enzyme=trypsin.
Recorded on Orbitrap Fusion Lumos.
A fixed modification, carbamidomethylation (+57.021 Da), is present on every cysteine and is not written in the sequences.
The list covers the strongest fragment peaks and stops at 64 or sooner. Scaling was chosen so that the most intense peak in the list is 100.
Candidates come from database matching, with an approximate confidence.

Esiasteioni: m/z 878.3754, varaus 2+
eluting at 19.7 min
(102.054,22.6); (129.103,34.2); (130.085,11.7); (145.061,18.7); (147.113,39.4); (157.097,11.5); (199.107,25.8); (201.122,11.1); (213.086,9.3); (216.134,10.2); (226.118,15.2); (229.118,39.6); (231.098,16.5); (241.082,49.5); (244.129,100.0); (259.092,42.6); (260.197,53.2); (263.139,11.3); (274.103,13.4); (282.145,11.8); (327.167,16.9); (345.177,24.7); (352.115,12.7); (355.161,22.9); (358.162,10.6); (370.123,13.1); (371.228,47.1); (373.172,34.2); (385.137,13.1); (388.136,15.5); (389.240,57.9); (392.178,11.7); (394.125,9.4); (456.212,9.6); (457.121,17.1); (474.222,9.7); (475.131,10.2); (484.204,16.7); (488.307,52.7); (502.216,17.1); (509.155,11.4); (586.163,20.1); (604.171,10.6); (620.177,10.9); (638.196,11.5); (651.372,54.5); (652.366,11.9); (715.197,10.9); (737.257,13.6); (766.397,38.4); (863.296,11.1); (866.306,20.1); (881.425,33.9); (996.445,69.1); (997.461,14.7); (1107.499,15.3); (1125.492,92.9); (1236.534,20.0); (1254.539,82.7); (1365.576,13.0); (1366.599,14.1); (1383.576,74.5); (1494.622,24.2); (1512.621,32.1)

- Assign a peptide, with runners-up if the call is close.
  SGVEEEEDDDYVELK [very high]

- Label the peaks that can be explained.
  102.054 E immonium; 129.103 y1-H2O+; 130.085 y1-NH3+; 145.061 b2+; 147.113 y1+; 157.097 int. GV; 201.122 int. VE-CO; 216.134 a3+; 226.118 b3-H2O+; 229.118 int. VE; 231.098 int. EE-CO; 241.082 int. EE-H2O; 244.129 b3+; 259.092 int. EE; 260.197 y2+; 263.139 int. YV; 345.177 a4+; 355.161 b4-H2O+; 358.162 int. VEE; 370.123 int. EEE-H2O; 371.228 y3-H2O+; 373.172 b4+; 388.136 int. EEE; 389.240 y3+; 392.178 int. YVE; 394.125 int. DDY; 474.222 a5+; 475.131 int. EDDD; 484.204 b5-H2O+; 488.307 y4+; 502.216 b5+; 509.155 int. DDDY; 651.372 y5+; 766.397 y6+; 881.425 y7+; 996.445 y8+; 1125.492 y9+; 1236.534 y10-H2O+; 1254.539 y10+; 1365.576 y11-H2O+; 1383.576 y11+; 1494.622 y12-H2O+; 1512.621 y12+

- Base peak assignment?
  The signal at m/z 244.129 is annotated b3+: the first 3 residues (SGV), charge 1+.